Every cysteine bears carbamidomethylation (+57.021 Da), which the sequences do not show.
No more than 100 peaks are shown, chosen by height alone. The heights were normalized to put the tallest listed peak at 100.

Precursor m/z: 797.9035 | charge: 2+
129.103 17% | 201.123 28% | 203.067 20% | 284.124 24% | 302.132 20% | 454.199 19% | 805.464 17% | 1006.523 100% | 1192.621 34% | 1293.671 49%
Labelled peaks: 1006.523 is y8 | 1192.621 is y10 +SV | 1293.671 is y11 +T | 203.067 is b2 +DS | 302.132 is b3 +V | 129.103 is y1-H2O | 284.124 is b3-H2O | 201.123 is int. VT
Proposed peptide: DSVTSVSWTDKELK
Match confidence: 90%
Could also be: none close
Modifications: none
Chemical formula: C69H111N17O26
Precursor error: +2.4 ppm
Matched intensity: 89%
Bond coverage: 4 of 13
Precursor neutral mass: 1593.792 Da
Order not fixed by the main ion series: D1-S2, S5-V6, S7-K14

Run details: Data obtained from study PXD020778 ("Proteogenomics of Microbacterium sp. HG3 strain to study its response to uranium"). The sample derives from Microbacterium sp. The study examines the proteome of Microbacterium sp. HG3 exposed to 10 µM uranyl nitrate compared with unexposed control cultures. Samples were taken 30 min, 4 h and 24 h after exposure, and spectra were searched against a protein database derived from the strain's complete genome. Proteolysis was carried out with trypsin. MS used: Q Exactive HF.